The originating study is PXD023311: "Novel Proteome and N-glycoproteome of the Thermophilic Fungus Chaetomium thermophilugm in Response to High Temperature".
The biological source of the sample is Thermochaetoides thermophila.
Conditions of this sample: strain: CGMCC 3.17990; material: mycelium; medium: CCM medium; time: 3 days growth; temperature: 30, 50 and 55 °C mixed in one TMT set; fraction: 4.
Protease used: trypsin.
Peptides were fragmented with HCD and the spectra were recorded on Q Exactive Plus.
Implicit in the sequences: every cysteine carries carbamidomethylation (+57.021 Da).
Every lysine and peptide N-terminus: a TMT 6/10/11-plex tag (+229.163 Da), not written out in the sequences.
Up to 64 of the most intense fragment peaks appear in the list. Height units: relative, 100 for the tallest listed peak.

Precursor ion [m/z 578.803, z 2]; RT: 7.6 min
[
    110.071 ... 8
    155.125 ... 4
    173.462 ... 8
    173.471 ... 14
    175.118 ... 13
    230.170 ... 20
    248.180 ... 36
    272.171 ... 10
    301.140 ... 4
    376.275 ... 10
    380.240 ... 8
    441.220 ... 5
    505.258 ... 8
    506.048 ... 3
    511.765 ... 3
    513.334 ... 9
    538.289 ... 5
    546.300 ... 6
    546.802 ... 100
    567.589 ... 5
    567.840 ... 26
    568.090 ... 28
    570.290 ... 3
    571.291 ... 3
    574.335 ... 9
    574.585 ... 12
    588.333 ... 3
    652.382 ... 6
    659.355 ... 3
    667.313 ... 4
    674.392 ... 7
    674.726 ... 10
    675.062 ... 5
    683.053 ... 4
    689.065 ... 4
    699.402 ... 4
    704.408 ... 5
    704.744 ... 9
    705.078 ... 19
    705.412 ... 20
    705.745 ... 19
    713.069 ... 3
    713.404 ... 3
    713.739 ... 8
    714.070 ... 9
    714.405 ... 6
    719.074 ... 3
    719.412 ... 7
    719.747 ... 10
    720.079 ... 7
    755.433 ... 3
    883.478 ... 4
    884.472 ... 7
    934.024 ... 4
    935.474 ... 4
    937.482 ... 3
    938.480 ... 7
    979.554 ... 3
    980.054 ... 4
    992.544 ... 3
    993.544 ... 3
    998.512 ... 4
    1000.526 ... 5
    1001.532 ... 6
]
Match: M(ox)LPEHER (very likely)
Monoisotopic mass: 1155.5909 Da
Explained intensity: 26%
Cleavages seen: 3 of 6
Protein: Uncharacterized protein (CTHT_0007650, G0RYR7)
Location: 271-277
Residues the ladder does not order: M1-L2, P3-E4, H5-E6
Peak annotations: 175.12: y1, 441.22: y3, 667.31: y5, 652.38: b4-64, 546.80: prec-64^2, 570.29: prec-17^2, 110.07: H immonium, 230.17: whole tag